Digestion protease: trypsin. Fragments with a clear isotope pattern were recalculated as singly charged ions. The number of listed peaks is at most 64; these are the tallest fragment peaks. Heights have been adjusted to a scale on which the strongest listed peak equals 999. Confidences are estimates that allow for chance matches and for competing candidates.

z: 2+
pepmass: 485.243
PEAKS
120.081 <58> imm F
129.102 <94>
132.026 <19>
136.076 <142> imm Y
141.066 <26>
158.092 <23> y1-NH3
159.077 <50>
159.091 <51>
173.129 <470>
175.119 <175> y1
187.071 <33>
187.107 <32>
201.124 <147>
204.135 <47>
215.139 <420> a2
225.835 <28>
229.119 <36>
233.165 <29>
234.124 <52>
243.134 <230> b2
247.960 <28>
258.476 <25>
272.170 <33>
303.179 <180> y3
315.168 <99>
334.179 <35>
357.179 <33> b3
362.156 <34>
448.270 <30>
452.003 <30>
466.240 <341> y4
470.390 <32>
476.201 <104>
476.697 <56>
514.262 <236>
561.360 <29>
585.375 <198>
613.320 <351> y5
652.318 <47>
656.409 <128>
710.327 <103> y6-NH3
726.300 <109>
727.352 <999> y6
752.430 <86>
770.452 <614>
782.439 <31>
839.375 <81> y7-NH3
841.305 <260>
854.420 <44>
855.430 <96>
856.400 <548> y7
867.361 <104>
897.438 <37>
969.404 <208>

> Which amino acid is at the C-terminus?
Arginine (R).

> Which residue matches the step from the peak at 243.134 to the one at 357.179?
The peaks are 114.045 apart, matching asparagine (N) with residue mass 114.043.

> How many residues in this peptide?
Residue count: 8.

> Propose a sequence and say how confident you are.
1. LENFYGAR, probability 99%

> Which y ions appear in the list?
y1, y3, y4, y5, y6 and y7.

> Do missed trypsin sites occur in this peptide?
No missed sites.

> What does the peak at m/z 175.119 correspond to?
It is y1 at m/z 175.119: the last residue (R), charge 1+.